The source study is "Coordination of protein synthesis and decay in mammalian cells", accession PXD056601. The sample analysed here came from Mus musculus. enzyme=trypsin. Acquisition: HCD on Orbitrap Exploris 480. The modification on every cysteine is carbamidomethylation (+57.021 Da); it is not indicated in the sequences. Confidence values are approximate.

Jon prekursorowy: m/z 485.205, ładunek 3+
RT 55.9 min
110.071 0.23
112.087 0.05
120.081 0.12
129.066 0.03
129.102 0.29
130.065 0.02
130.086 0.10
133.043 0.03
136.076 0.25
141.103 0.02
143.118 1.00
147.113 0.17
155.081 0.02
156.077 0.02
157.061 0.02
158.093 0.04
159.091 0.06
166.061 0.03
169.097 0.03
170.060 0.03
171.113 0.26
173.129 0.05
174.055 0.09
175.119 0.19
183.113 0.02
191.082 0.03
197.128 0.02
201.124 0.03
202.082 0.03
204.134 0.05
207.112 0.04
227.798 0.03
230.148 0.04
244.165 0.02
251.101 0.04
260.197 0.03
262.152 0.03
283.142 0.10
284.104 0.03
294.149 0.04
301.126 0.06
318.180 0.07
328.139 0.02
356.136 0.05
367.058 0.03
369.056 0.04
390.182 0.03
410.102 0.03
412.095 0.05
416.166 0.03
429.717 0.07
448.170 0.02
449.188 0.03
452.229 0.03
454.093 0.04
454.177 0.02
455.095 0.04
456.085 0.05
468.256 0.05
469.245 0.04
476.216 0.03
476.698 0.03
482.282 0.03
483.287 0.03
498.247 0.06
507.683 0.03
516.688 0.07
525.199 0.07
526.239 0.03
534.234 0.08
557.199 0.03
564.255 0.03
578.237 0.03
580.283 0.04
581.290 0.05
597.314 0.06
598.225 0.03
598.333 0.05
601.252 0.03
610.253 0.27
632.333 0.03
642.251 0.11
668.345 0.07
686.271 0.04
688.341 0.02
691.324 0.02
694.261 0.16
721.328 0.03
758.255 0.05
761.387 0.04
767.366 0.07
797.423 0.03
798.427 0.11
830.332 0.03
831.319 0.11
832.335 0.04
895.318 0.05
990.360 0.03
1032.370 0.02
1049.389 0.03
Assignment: AVGIW[Dioxidation]HCGSCM[Oxidation]K
Certainty: fairly confident
Other candidates: none close
Modified residues: dioxidation on W5 and oxidation on M11; Elemental formula: C59H92N18O19S3; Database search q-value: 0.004
Peak annotations:
147.11 → y1
294.15 → y2
454.18 → y3
598.23 → y5
758.26 → y6
895.32 → y7
448.17 → y7^2
557.20 → y8^2
642.25 → y10^2
171.11 → b2
129.10 → y1-H2O
130.09 → y1-NH3
230.15 → y2-CH4SO
390.18 → y3-CH4SO
534.23 → y5-CH4SO
694.26 → y6-CH4SO
831.32 → y7-CH4SO
416.17 → y7-CH4SO^2
1049.39 → y8-CH4SO
525.20 → y8-CH4SO^2
610.25 → y10-CH4SO^2
143.12 → a2
526.24 → internal GIW[Dioxidation]H
110.07 → immonium H
133.04 → immonium C(cam)
159.09 → immonium W